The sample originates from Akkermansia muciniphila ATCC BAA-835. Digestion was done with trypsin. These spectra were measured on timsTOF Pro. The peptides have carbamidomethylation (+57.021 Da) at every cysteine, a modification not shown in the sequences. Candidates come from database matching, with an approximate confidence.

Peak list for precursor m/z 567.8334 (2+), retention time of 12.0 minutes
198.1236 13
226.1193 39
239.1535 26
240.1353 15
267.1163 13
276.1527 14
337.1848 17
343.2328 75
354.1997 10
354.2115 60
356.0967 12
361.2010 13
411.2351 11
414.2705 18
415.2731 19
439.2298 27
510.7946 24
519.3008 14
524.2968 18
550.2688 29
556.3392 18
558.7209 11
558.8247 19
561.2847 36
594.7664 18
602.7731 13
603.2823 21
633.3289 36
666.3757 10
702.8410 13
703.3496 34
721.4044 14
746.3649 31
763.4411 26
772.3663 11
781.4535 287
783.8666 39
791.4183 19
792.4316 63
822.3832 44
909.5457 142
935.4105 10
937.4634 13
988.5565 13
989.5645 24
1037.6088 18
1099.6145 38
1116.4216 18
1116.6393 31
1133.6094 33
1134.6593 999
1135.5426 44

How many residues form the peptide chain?
A total of 11 residues.

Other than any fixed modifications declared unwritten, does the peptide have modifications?
No.

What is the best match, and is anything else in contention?
PQKPQAAAPVK (firm, 99%)

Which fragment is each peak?
1134.6593: parent+
781.4535: y8+
909.5457: y9+
343.2328: y3+
792.4316: b8+
354.2115: b3+
226.1193: b2+
633.3289: b6-NH3+
439.2298: internal PQAAA
510.7946: y10-NH3++
558.8247: parent-H2O++
1037.6088: y10+
556.3392: y6+
414.2705: y4+
337.1848: b3-NH3+
240.1353: internal AAP
519.3008: y10++
721.4044: b7+
361.2010: b7++
198.1236: a2+
988.5565: b10+

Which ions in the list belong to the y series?
y3, y4, y6, y8, y9 and y10.